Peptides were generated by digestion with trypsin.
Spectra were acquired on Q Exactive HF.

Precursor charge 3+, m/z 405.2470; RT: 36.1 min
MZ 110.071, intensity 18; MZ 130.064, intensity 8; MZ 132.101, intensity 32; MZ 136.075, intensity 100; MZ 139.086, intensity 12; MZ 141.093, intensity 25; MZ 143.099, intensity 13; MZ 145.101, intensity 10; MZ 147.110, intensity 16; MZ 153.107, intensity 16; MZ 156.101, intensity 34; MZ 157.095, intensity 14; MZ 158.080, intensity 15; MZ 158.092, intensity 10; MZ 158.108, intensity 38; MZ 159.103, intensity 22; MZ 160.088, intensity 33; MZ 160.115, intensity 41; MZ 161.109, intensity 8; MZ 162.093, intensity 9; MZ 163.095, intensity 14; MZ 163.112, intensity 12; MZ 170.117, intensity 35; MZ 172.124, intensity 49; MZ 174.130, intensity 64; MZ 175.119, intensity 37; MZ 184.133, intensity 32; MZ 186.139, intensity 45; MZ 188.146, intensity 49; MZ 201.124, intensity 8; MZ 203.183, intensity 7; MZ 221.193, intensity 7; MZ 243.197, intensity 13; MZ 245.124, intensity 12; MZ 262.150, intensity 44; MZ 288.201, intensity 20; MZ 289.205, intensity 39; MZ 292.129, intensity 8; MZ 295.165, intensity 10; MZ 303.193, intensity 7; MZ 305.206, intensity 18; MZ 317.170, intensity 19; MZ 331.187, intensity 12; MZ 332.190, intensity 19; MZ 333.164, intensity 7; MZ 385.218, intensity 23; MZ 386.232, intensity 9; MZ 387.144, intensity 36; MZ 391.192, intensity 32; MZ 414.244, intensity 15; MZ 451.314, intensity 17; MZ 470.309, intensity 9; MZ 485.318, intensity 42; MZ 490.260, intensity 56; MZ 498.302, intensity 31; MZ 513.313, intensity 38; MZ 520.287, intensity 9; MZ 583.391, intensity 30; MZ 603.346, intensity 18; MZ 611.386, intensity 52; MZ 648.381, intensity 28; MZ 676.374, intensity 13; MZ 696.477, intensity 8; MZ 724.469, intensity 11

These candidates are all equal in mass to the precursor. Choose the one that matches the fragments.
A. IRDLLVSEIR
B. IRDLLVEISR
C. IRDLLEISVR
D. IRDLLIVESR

D, sequence IRDLLIVESR. Ion matches (b and y): 6 for A, 6 for B, 5 for C and 9 for D.

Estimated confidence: 99%
Identified fragments: 158.092 (y1-17); 175.119 (y1); 245.124 (y2-17); 262.150 (y2); 385.218 (b3); 391.192 (y3); 470.309 (a4); 490.260 (y4); 498.302 (b4); 583.391 (a5); 603.346 (y5); 611.386 (b5); 696.477 (a6); 724.469 (b6)